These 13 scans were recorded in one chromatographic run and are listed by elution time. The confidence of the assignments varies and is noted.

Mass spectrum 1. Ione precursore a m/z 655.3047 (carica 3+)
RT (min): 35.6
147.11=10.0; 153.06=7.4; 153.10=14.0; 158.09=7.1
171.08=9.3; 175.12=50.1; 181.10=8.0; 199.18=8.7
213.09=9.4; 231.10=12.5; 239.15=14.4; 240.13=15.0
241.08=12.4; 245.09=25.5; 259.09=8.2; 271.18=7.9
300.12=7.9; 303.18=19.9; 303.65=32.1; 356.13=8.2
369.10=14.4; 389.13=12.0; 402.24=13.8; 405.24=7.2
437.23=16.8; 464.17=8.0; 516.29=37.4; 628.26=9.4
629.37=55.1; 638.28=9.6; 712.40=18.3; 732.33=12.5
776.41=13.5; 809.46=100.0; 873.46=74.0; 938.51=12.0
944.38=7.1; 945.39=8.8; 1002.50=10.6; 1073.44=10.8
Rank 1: QKN[Deamidated]GDTSTEEPM[Oxidation]LNVQR, high
PTMs: deamidation on N3 and oxidation on M12
Theoretical neutral mass: 1962.8953 Da
Observed mass: 1962.892 Da
Fragment ions: 175.12 y1, 303.18 y2, 402.24 y3, 516.29 y4, 629.37 y5, 776.41 y6, 873.46 y7, 437.23 y7^2+, 1002.50 y8, 158.09 y1-NH3, 712.40 y6-CH4SO, 809.46 y7-CH4SO, 405.24 y7-CH4SO^2+, 938.51 y8-CH4SO, 239.15 b2-H2O, 240.13 b2-NH3, 628.26 b6-NH3, 945.39 b9-NH3, 1073.44 b10-H2O, 213.09 int TE-H2O, 231.10 int TE, 241.08 int EE-H2O, 245.09 int PM[Oxidation], 259.09 int EE, 389.13 int N[Deamidated]GDT

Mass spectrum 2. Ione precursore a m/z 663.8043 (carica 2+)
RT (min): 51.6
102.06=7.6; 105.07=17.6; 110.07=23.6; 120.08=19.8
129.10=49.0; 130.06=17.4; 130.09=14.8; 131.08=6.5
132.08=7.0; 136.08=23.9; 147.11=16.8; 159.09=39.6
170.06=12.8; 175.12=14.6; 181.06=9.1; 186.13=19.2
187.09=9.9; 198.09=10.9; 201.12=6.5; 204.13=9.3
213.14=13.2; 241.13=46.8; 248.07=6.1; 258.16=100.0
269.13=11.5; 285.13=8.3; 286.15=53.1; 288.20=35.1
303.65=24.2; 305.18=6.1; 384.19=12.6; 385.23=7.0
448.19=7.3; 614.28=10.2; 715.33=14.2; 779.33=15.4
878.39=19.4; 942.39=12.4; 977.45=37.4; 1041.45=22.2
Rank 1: WVVYTTEM[Oxidation]N[Ammonia-loss]GK, medium
Observed mass: 1325.594 Da
Fragment ions: 147.11 y1, 204.13 y2, 448.19 y4, 779.33 y7, 942.39 y8, 1041.45 y9, 286.15 b2, 385.23 b3, 129.10 y1-H2O, 130.09 y1-NH3, 384.19 y4-CH4SO, 614.28 y6-CH4SO, 715.33 y7-CH4SO, 878.39 y8-CH4SO, 977.45 y9-CH4SO, 258.16 a2, 102.06 immonium E, 136.08 immonium Y, 159.09 immonium W

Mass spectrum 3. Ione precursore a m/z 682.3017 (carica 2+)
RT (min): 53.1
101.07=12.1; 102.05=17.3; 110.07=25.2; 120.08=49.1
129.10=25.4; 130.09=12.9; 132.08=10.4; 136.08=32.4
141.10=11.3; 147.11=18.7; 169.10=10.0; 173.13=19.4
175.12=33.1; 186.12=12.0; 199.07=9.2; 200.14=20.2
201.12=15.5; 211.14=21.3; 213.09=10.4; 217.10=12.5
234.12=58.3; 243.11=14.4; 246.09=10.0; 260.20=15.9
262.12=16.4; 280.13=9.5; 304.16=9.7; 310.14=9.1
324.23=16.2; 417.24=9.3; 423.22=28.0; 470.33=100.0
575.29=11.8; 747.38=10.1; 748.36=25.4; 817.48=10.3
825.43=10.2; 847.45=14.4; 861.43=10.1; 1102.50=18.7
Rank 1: NFGEEVD[Dehydrated]DESLK, very low; NFGEEVDD[Dehydrated]ESLK, very low
Same sequence; the site is what is uncertain.
Observed mass: 1362.589 Da
Fragment ions, taking the likeliest candidate: 147.11 y1, 260.20 y2, 1102.50 y10, 262.12 b2, 129.10 y1-H2O, 130.09 y1-NH3, 234.12 a2, 102.05 immonium E, 120.08 immonium F

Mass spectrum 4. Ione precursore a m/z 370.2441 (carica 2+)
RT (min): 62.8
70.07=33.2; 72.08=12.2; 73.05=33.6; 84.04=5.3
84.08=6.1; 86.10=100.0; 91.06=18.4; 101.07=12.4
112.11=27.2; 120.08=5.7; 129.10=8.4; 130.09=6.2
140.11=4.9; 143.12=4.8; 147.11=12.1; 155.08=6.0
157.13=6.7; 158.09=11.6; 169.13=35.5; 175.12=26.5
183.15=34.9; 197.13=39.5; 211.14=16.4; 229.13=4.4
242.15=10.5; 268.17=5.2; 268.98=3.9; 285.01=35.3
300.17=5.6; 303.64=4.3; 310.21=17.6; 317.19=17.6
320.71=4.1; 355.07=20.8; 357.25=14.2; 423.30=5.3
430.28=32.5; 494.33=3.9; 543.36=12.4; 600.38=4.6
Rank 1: LT[Dehydrated]ILAAR, fairly high
PTMs: dehydration on T2
Theoretical neutral mass: 738.4752 Da
Observed mass: 738.474 Da
Fragment ions: 175.12 y1, 317.19 y3, 430.28 y4, 543.36 y5, 197.13 b2, 310.21 b3, 423.30 b4, 494.33 b5, 158.09 y1-NH3, 229.13 y2-NH3, 300.17 y3-NH3, 169.13 a2, 86.10 immonium L/I

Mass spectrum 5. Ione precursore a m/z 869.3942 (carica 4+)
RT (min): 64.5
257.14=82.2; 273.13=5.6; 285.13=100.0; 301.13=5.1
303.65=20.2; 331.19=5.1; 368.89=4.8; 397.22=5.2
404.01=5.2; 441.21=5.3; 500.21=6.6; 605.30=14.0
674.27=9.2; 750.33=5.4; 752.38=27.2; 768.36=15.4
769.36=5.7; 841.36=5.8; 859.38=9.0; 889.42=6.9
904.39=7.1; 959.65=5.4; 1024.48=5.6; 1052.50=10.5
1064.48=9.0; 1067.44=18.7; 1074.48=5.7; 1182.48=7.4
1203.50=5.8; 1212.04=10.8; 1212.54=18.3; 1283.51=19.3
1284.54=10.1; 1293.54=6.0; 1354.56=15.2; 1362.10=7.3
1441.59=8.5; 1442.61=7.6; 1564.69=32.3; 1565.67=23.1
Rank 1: HFPEAGIHYPDSTTGDGKPLATDYN[Ammonia-loss]GNC[Carbamidomethyl]SLEK, very low; HFPEAGIHYPDSTTGDGKPLATDYNGN[Ammonia-loss]C[Carbamidomethyl]SLEK, very low
Same sequence; the site is what is uncertain.
Observed mass: 3473.548 Da
Fragment ions, taking the likeliest candidate: 750.33 y6, 904.39 y8, 1067.44 y9, 1182.48 y10, 1283.51 y11, 1354.56 y12, 1564.69 y14, 1212.04 y23^2+, 1362.10 y25^2+, 285.13 b2, 752.38 b7, 889.42 b8, 1052.50 b9, 1203.50 y23-NH3^2+, 1284.54 y24-H2O^2+, 768.36 b14-H2O^2+, 257.14 a2, 605.30 int PEAGIH, 1212.54 y23^2+ iso1

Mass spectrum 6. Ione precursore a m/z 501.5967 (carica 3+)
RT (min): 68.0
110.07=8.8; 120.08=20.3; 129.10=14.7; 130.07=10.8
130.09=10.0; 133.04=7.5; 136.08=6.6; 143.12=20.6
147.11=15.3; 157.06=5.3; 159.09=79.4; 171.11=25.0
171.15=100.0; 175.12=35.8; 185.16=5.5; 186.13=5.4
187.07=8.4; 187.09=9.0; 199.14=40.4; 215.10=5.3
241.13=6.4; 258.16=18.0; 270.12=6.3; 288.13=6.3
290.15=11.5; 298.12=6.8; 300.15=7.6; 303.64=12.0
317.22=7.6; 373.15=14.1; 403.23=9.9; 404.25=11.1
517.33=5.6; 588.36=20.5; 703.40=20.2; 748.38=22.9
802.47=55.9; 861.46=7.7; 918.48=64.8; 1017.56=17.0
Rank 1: LGEWVGLC[Carbamidomethyl]K[Carbamidomethyl]IDR, fairly high
PTMs: carbamidomethylation on C8 and carbamidomethylation on K9
Theoretical neutral mass: 1501.7711 Da
Observed mass: 1501.768 Da
Fragment ions: 175.12 y1, 290.15 y2, 403.23 y3, 748.38 y5, 861.46 y6, 918.48 y7, 1017.56 y8, 171.11 b2, 300.15 b3, 143.12 a2, 373.15 int GEW, 133.04 immonium C(cam), 159.09 immonium W

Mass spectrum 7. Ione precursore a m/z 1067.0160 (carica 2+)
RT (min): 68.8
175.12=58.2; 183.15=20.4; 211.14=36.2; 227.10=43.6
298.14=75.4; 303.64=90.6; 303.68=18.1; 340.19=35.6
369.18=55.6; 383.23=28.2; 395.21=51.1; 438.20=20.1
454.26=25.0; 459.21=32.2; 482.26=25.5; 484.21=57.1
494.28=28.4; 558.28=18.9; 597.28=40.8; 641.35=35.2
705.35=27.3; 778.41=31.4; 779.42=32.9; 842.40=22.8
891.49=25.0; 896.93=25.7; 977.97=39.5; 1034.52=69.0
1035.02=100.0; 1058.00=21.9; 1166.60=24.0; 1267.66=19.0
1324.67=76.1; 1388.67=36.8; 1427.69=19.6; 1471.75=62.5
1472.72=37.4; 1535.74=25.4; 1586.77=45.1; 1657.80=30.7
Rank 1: LPEAADFGTTSSLHFVHM[Oxidation]R isolated at M+1, high
PTMs: oxidation on M18
Theoretical neutral mass: 2131.0157 Da
Observed mass: 2132.017 Da (M+1 peak)
Fragment ions: 175.12 y1, 459.21 y3, 558.28 y4, 705.35 y5, 842.40 y6, 1388.67 y12, 1535.74 y13, 896.93 y16^2+, 211.14 b2, 340.19 b3, 482.26 b5, 597.28 b6, 1427.69 b14, 395.21 y3-CH4SO, 494.28 y4-CH4SO, 641.35 y5-CH4SO, 778.41 y6-CH4SO, 1166.60 y10-CH4SO, 1267.66 y11-CH4SO, 1324.67 y12-CH4SO, 1471.75 y13-CH4SO, 1586.77 y14-CH4SO, 1657.80 y15-CH4SO, 183.15 a2, 454.26 a5, 1034.52 parent-CH4SO^2+, 1058.00 parent-NH3^2+, 298.14 int PEA, 369.18 int PEAA, 484.21 int PEAAD, 779.42 y6-CH4SO iso1, 1035.02 parent-CH4SO^2+ iso1

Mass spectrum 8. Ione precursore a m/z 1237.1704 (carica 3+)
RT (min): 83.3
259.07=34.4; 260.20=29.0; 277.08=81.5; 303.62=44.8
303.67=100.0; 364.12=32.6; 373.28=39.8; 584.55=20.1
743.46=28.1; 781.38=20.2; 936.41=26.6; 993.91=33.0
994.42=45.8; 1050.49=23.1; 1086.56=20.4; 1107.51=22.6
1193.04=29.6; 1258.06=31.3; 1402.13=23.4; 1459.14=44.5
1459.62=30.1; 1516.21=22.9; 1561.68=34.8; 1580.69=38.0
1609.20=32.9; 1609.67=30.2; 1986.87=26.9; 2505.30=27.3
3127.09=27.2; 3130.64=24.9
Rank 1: M[Oxidation]ESEGGADDSAEEGDLLDDDDN[Ammonia-loss]EDRGDDQLELIK, very low
Observed mass: 3708.489 Da
Fragment ions: 260.20 y2, 373.28 y3, 743.46 y6, 994.42 y17^2+, 1107.51 y19^2+, 1258.06 y22^2+, 1459.14 y26^2+, 1580.69 y29^2+, 277.08 b2, 364.12 b3, 259.07 b2-H2O

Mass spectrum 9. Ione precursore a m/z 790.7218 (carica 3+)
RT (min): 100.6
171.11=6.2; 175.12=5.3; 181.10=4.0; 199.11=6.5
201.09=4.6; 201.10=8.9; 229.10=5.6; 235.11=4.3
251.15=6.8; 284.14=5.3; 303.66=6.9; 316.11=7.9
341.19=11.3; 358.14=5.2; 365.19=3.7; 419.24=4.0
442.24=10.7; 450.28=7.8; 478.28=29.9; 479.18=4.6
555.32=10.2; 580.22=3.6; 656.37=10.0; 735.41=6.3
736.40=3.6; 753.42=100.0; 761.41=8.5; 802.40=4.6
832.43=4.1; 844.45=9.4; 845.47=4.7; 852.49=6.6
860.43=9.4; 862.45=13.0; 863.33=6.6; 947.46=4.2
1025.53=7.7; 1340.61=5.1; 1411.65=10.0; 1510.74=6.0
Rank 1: HLGGIPWTYAEDAVPTLTP[Oxidation]C[Carbamidomethyl]R, very low; HLGGIPWTYAEDAVP[Oxidation]TLTPC[Carbamidomethyl]R, very low
Same sequence; the site is what is uncertain.
Observed mass: 2369.144 Da
Fragment ions, taking the likeliest candidate: 175.12 y1, 860.43 y7, 251.15 b2, 365.19 b4, 478.28 b5, 761.41 b7, 862.45 b8, 1025.53 b9, 1340.61 b12, 1411.65 b13, 1510.74 b14, 844.45 b8-H2O, 450.28 a5, 316.11 int AED

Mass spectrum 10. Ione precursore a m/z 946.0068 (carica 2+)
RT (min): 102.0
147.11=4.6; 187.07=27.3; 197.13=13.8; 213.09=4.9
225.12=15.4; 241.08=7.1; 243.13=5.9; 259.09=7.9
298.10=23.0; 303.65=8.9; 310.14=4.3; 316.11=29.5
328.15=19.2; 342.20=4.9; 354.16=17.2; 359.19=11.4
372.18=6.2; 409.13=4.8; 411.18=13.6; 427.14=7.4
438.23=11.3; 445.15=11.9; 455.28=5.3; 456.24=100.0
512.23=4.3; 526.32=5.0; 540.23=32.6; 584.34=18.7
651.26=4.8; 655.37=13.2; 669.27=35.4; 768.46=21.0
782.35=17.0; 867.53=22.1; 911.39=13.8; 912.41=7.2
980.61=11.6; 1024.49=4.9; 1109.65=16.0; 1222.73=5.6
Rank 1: EIEGEE[Dehydrated]IEIVLAKPPDK, low; EIEGE[Dehydrated]EIEIVLAKPPDK, very low
Same sequence; the site is what is uncertain.
Observed mass: 1889.999 Da
Fragment ions, taking the likeliest candidate: 147.11 y1, 359.19 y3, 456.24 y4, 584.34 y5, 655.37 y6, 768.46 y7, 867.53 y8, 980.61 y9, 1109.65 y10, 1222.73 y11, 243.13 b2, 372.18 b3, 669.27 b6, 782.35 b7, 911.39 b8, 438.23 y4-H2O, 225.12 b2-H2O, 354.16 b3-H2O, 411.18 b4-H2O, 540.23 b5-H2O, 651.26 b6-H2O, 187.07 int EG, 213.09 int PD, 241.08 int EE[Dehydrated], 298.10 int GEE[Dehydrated], 310.14 int PPD, 316.11 int EGE, 342.20 int EIV, 427.14 int EGEE[Dehydrated], 455.28 int IEIV

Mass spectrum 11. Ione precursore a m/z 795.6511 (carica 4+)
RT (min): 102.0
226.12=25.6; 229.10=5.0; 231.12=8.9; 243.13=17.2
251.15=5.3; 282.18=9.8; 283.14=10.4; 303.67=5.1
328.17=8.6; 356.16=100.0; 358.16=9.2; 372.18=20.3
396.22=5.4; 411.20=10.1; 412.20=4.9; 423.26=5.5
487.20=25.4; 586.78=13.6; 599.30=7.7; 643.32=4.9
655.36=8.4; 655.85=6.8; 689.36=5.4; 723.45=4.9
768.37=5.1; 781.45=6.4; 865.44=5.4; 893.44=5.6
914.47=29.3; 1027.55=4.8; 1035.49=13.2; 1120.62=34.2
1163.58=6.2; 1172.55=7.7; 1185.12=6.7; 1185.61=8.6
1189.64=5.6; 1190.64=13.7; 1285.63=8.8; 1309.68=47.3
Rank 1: C[Pyro-carbamidomethyl]IVMVPQWGTHQTVHLPGQLPQHEYLK, low
Observed mass: 3178.575 Da
Fragment ions: 423.26 y3, 689.36 y5, 914.47 y7, 1027.55 y8, 1309.68 y11, 1185.12 y20^2+, 865.44 y22^3+, 356.16 b3, 487.20 b4, 229.10 a2, 328.17 a3, 226.12 int PQ, 231.12 int VM, 251.15 int HL, 283.14 int PGQ, 396.22 int LPGQ, 412.20 int PQW, 768.37 int PQHEYL

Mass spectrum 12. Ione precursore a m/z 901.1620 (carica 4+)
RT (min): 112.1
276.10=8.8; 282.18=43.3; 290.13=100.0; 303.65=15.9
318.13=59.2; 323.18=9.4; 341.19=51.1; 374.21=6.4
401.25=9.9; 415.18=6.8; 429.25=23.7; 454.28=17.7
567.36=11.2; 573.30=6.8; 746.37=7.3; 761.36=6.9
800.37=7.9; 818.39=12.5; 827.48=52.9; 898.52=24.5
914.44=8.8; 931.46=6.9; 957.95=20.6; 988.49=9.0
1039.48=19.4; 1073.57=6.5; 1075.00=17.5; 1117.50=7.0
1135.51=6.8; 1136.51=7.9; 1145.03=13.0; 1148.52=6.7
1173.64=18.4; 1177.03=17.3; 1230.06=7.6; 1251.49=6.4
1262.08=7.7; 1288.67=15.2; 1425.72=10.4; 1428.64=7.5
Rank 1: MWPLAFGSGMGLGM[Oxidation]AYSNC[Carbamidomethyl]QHDFQAPYLLHGK isolated at M+1, high
PTMs: oxidation on M14 and carbamidomethylation on C19
Theoretical neutral mass: 3599.6247 Da
Observed mass: 3600.619 Da (M+1 peak)
Fragment ions: 341.19 y3, 454.28 y4, 567.36 y5, 827.48 y7, 898.52 y8, 1173.64 y10, 1288.67 y11, 1425.72 y12, 914.44 y15^2+, 957.95 y16^2+, 1039.48 y17^2+, 1075.00 y18^2+, 1148.52 y19^2+, 1177.03 y20^2+, 1262.08 y22^2+, 318.13 b2, 415.18 b3, 746.37 b6, 1135.51 b11, 323.18 y3-H2O, 1145.03 y20-CH4SO^2+, 1117.50 b11-H2O, 290.13 a2, 276.10 int SGM, 282.18 int PLA, 374.21 int PYL, 429.25 int PLAF, 573.30 int PLAFGS, 1136.51 b11 iso1

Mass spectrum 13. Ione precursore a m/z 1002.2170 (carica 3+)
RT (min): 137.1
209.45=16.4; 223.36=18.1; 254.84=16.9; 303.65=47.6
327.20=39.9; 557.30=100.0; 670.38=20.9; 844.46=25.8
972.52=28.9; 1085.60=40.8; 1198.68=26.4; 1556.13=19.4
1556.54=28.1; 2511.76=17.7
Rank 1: VVQISGLSATFAEIFLEIIQSSLPEGVR isolated at M+1, fairly high
PTMs: none
Theoretical neutral mass: 3002.6328 Da
Observed mass: 3003.629 Da (M+1 peak)
Fragment ions: 557.30 y5, 670.38 y6, 844.46 y8, 972.52 y9, 1085.60 y10, 1198.68 y11, 327.20 b3

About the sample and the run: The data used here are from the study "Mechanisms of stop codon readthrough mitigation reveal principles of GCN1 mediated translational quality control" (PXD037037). The study covers Caenorhabditis elegans and Homo sapiens. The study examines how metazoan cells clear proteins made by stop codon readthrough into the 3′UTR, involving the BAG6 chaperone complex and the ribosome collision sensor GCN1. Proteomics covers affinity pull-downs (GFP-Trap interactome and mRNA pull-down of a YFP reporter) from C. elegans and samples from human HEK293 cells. Proteolytic enzyme: trypsin. Instrument: Q Exactive HF (fragmentation by HCD).